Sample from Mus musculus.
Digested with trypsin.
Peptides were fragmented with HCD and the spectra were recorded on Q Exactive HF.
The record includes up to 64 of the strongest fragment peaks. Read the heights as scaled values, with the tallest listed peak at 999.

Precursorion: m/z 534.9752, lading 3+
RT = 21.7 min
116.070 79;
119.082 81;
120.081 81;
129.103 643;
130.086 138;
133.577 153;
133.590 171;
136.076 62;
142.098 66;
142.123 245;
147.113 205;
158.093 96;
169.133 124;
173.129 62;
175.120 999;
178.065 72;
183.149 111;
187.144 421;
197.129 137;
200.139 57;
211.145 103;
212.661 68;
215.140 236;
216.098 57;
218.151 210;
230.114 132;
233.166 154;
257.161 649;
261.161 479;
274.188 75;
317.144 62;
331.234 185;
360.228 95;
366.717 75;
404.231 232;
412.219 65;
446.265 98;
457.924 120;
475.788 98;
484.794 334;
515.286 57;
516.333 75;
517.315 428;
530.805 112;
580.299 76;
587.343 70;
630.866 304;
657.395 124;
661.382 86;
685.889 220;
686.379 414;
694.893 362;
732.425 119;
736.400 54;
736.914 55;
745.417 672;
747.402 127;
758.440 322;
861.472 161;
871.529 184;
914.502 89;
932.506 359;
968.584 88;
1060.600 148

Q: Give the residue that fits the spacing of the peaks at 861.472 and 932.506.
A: The gap amounts to 71.034; the matching residue is alanine (A) at residue mass 71.037.

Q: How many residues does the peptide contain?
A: A total of 15 residues.

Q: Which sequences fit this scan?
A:
#1 ITQSLKAEASKDIAK	99%

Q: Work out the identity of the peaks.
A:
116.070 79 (none);
119.082 81 (none);
120.081 81 (none);
129.103 643 (y1-H2O);
130.086 138 (y1-NH3);
133.577 153 (none);
133.590 171 (none);
136.076 62 (none);
142.098 66 (none);
142.123 245 (none);
147.113 205 (y1);
158.093 96 (none);
169.133 124 (none);
173.129 62 (none);
175.120 999 (none);
178.065 72 (none);
183.149 111 (none);
187.144 421 (a2);
197.129 137 (b2-H2O);
200.139 57 (y2-H2O);
211.145 103 (none);
212.661 68 (none);
215.140 236 (b2);
216.098 57 (int. QS);
218.151 210 (y2);
230.114 132 (int. TQ);
233.166 154 (none);
257.161 649 (none);
261.161 479 (none);
274.188 75 (none);
317.144 62 (int. TQS);
331.234 185 (y3);
360.228 95 (none);
366.717 75 (y7²⁺);
404.231 232 (none);
412.219 65 (b4-H2O);
446.265 98 (y4);
457.924 120 (none);
475.788 98 (none);
484.794 334 (none);
515.286 57 (b10²⁺);
516.333 75 (none);
517.315 428 (none);
530.805 112 (y10²⁺);
580.299 76 (none);
587.343 70 (y11²⁺);
630.866 304 (y12²⁺);
657.395 124 (none);
661.382 86 (y6);
685.889 220 (y13-H2O²⁺);
686.379 414 (y13-NH3²⁺);
694.893 362 (y13²⁺);
732.425 119 (y7);
736.400 54 (y14-H2O²⁺);
736.914 55 (y14-NH3²⁺);
745.417 672 (y14²⁺);
747.402 127 (none);
758.440 322 (none);
861.472 161 (y8);
871.529 184 (none);
914.502 89 (y9-H2O);
932.506 359 (y9);
968.584 88 (none);
1060.600 148 (y10)
Probable co-eluting peptide: VPLTGPVKEK, 2+, precursor 534.33. Ions: 657.395 -> y6, 758.440 -> y7, 871.529 -> y8, 968.584 -> y9